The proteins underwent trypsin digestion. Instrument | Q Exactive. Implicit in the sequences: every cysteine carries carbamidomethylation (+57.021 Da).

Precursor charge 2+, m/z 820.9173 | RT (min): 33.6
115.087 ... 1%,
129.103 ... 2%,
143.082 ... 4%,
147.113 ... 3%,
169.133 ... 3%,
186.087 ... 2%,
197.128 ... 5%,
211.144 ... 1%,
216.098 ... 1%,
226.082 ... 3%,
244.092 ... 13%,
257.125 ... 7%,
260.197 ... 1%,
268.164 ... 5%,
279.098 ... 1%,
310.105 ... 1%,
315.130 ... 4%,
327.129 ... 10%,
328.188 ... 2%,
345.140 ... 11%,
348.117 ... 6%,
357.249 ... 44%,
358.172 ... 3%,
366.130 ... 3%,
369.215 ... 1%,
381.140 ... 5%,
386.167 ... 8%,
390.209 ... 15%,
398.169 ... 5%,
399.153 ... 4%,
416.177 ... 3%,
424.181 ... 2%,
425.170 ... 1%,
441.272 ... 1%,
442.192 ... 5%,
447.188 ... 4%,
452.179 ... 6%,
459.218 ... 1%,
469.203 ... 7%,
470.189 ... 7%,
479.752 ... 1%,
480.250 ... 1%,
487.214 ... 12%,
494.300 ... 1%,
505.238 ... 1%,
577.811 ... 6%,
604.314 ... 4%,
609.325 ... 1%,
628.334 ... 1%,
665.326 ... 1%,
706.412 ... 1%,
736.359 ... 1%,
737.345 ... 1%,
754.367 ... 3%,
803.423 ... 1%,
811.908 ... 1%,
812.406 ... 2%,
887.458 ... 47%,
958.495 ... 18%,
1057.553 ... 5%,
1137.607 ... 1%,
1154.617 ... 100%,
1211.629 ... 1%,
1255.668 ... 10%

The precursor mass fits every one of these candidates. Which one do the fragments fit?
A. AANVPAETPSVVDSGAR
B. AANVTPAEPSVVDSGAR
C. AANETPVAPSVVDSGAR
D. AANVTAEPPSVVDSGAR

C
Totals of matched b and y ions: 7 for A, 7 for B, 16 for C and 7 for D.

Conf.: 99%
Peak annotations: a2 (115.087), b2 (143.082), internal-PV-CO (169.133), internal-AN (186.087), internal-PV (197.128), internal-SGA (216.098), internal-NE-H2O (226.082), internal-NE (244.092), b3 (257.125), internal-PVA (268.164), internal-ANE (315.130), internal-NET-H2O (327.129), internal-NET (345.140), a4 (358.172), internal-TPVA (369.215), b4 (386.167), y4 (390.209), internal-ANET (416.177), internal-NETP (442.192), a5 (459.218), b5-H2O (469.203), b5-NH3 (470.189), y10++ (479.752), y10++ isotope (480.250), b5 (487.214), y5 (505.238), y12++ (577.811), y6 (604.314), y13++ (628.334), b7-H2O (665.326), b8-H2O (736.359), b8-NH3 (737.345), b8 (754.367), prec-H2O++ (811.908), prec-NH3++ (812.406), y9 (887.458), y10 (958.495), y11 (1057.553), y12 (1154.617), y13 (1255.668)